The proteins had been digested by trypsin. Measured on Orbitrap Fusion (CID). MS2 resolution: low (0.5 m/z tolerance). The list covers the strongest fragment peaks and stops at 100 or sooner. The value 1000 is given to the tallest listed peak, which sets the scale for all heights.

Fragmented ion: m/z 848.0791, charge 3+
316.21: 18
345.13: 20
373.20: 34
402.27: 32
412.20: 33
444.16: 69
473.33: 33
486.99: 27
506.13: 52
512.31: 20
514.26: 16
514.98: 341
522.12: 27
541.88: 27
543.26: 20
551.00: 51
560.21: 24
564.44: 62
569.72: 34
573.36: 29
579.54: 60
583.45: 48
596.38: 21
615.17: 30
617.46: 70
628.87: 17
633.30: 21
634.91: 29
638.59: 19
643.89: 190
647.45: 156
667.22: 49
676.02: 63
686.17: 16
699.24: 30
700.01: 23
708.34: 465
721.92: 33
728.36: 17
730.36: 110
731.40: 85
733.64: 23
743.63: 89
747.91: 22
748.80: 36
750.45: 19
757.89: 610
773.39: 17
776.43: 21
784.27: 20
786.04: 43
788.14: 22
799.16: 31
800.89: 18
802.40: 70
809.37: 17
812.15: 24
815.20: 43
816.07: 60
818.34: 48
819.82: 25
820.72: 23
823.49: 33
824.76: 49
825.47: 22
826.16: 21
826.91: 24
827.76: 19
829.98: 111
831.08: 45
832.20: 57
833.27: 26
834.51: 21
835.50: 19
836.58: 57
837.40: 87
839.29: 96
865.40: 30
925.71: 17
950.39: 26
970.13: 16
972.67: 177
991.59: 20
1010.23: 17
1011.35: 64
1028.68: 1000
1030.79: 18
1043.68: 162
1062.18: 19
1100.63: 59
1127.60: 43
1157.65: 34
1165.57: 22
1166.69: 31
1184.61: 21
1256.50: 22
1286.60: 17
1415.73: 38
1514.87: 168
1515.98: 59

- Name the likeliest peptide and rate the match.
  [TMT6plex]-GQEADLEAGGEEVPEANGSAGK[Acetyl]R 0.99

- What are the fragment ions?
  402.27: y3, 473.33: y4, 514.98: y10^2, 564.44: y11^2, 617.46: y6, 643.89: b11^2, 708.34: b12^2, 721.92: y14^2, 730.36: b5, 757.89: b13^2, 786.04: y16^2, 802.40: y8, 972.67: b7, 1028.68: y10, 1043.68: b8, 1100.63: b9, 1127.60: y11, 1157.65: b10, 1415.73: b12, 1514.87: b13, 1515.98: b13 13C

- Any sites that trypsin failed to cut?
  No, none.